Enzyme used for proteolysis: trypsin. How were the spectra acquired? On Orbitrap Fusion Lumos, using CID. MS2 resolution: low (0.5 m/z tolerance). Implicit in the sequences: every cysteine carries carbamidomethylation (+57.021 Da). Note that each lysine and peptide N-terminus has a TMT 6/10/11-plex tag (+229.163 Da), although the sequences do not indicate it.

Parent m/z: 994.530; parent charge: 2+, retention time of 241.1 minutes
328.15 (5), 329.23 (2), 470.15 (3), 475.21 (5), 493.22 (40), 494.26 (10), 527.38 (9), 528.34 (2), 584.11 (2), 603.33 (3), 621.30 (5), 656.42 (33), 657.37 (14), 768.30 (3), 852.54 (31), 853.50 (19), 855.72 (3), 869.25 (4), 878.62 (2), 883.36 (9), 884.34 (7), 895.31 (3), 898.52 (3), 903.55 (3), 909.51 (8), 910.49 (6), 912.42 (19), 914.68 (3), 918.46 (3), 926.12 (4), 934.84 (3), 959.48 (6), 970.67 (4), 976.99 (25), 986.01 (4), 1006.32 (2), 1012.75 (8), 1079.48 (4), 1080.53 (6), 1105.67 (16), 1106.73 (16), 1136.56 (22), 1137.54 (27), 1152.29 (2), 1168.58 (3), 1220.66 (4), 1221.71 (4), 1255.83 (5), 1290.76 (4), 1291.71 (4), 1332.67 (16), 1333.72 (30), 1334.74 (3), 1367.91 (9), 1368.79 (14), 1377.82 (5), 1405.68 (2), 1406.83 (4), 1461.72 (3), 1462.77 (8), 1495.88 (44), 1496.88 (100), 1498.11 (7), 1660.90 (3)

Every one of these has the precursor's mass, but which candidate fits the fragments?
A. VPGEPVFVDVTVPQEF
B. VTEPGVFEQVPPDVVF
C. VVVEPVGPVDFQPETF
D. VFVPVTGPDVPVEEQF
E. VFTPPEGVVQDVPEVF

Selected: C, VVVEPVGPVDFQPETF. Matches among the b and y ions: 2 for A, 4 for B, 18 for C, 1 for D and 2 for E.

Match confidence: 99%
Assignments: 329.23 b1+, 475.21 y4-H2O+, 493.22 y4+, 494.26 y4+ 13C, 527.38 b3+, 528.34 b3+ 13C, 603.33 y5-H2O+, 621.30 y5+, 656.42 b4+, 657.37 b4+ 13C, 768.30 y6+, 852.54 b6+, 853.50 b6+ 13C, 883.36 y7+, 909.51 b7+, 910.49 b7+ 13C, 1079.48 y9+, 1105.67 b9+, 1136.56 y10+, 1220.66 b10+, 1332.67 y12+, 1367.91 b11+, 1461.72 y13+, 1495.88 b12+